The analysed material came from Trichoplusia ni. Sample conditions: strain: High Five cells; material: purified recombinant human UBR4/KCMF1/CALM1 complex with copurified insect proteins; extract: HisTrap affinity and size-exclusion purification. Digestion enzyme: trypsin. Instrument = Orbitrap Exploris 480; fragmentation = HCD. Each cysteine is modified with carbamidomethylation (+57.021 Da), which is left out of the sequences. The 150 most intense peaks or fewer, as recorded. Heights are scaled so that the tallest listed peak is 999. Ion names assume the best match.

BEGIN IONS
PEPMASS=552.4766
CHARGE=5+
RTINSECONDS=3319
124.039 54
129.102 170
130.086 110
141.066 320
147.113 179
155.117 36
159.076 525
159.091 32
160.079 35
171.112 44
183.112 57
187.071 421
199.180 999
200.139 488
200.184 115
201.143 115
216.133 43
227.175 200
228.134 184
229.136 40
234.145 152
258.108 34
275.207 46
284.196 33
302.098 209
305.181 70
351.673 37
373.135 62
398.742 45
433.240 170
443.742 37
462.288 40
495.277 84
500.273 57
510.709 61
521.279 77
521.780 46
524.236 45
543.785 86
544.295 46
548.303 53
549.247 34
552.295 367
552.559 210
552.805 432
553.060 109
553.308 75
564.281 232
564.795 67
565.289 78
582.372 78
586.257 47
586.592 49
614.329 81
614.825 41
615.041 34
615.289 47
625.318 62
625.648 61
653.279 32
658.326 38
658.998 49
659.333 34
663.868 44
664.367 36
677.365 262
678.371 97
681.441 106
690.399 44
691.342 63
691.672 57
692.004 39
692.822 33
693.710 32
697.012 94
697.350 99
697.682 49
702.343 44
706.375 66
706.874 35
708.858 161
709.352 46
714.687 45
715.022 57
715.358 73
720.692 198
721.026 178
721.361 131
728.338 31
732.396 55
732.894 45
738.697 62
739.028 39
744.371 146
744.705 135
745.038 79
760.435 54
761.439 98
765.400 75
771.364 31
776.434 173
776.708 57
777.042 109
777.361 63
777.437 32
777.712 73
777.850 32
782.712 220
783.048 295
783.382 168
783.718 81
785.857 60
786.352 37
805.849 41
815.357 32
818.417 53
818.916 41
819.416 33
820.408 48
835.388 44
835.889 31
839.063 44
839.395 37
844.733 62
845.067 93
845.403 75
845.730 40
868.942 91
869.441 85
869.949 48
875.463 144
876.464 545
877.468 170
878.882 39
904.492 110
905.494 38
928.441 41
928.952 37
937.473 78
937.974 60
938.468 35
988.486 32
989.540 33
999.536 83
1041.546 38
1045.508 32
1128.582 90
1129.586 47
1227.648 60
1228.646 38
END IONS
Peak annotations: y_1 +K 147.11 | y_2 +S 234.15 | y_3 +A 305.18 | y_5 +GA 433.24 | y_6 +M 564.28 | y_7 +L 677.37 | y_8 +V 776.43 | y_9 +Q 904.49 | y_10 +H 1041.55 | y_10²⁺ 521.28 | y_11 +S 1128.58 | y_11²⁺ 564.80 | y_12 +V 1227.65 | y_12²⁺ 614.33 | y_13²⁺ +V 663.87 | y_14²⁺ +H 732.40 | y_16²⁺ +GD 818.42 | y_17²⁺ +T 868.94 | y_18²⁺ +H 937.47 | y_18³⁺ 625.32 | y_19³⁺ +T 659.00 | y_20³⁺ +N 697.01 | y_21³⁺ +A 720.69 | y_22³⁺ +A 744.37 | y_23³⁺ +D 782.71 | y_25³⁺ +GE 844.73 | b_2 +LI 227.18 | b_3 +G 284.20 | y_1-H2O 129.10 | y_1-NH3 130.09 | y_2-H2O 216.13 | y_9-H2O²⁺ 443.74 | a_2 199.18 | internal TG-H2O 141.07 | internal TG 159.08 | internal IG 171.11 | internal GE 187.07 | internal QV-CO 200.14 | internal QV 228.13 | internal DAA 258.11 | internal GED 302.10 | internal GEDA 373.14 | internal TG 13C 160.08 | a_2 13C 200.18 | internal QV-CO 13C 201.14 | internal QV 13C 229.14 | y_10²⁺ 13C 521.78 | y_6 13C 565.29 | y_18³⁺ 13C 625.65 | y_19³⁺ 13C 659.33 | y_13²⁺ 13C 664.37 | y_7 13C 678.37 | y_20³⁺ 13C 697.35 | y_20³⁺ 13C2 697.68 | y_21³⁺ 13C 721.03 | y_21³⁺ 13C2 721.36 | y_14²⁺ 13C 732.89 | y_22³⁺ 13C 744.71 | y_22³⁺ 13C2 745.04 | y_23³⁺ 13C 783.05 | y_23³⁺ 13C2 783.38 | y_23³⁺ 13C3 783.72 | y_16²⁺ 13C 818.92 | y_16²⁺ 13C2 819.42 | y_25³⁺ 13C 845.07 | y_25³⁺ 13C2 845.40 | y_25³⁺ 13C3 845.73 | y_17²⁺ 13C 869.44 | y_17²⁺ 13C2 869.95 | y_9 13C 905.49 | y_18²⁺ 13C 937.97 | y_18²⁺ 13C2 938.47 | y_11 13C 1129.59 | y_12 13C 1228.65
Match: LIGEDAANTHTGDHVVSHQVLMGAASK
Confidence in the match: confident, 99%
PTMs: none
Chemical formula: C116H188N36O40S
Calculated mass: 2757.3504 Da
Precursor mass error: -1.4 ppm
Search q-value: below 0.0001
From protein: Protein hu-li tai shao isoform X1 (LOC113496708, A0A7E5VTZ6)
Location: 515-541
Protein's organism: Trichoplusia ni
Observed mass: 2757.347 Da